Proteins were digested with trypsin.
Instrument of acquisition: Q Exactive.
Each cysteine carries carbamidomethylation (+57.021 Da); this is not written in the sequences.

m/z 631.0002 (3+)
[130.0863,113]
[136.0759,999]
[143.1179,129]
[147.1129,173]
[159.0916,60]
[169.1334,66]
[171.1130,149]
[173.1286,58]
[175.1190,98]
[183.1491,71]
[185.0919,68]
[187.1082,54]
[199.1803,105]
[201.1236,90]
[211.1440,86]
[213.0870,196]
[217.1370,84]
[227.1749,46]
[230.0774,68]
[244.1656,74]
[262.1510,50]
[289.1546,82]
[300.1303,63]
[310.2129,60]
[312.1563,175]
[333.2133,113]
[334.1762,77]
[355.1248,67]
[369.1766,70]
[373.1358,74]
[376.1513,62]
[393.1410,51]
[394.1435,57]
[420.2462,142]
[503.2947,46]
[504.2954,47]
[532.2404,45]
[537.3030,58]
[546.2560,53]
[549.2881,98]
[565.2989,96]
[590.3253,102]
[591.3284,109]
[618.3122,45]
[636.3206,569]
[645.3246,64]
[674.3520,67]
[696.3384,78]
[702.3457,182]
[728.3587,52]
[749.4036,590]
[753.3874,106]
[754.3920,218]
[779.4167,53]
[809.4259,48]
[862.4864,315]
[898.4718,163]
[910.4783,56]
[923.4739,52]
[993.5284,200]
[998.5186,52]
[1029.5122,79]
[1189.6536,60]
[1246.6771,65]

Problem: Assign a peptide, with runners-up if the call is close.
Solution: VAYPDVGPVMLLSESSVK
Probability: 0.99
Runners-up: n/a

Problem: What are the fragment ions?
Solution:
ion	m/z
y1	147.1129
y3	333.2133
y4	420.2462
y5	549.2881
y6	636.3206
y7	749.4036
y8	862.4864
y9	993.5284
y11	1189.6536
y12	1246.6771
y15++	779.4167
b2	171.1130
b3	334.1762
b5	546.2560
b6	645.3246
b7	702.3457
b9	898.4718
b10	1029.5122
y1-NH3	130.0863
y6-H2O	618.3122
a2	143.1179
a7	674.3520
internal LS-CO	173.1286
internal PD-CO	185.0919
internal SV	187.1082
internal LL-CO	199.1803
internal LS	201.1236
internal PD	213.0870
internal LL	227.1749
internal PDV	312.1563
internal PDVG	369.1766
internal YPD	376.1513
internal PDVGPV	565.2989
imm. Y	136.0759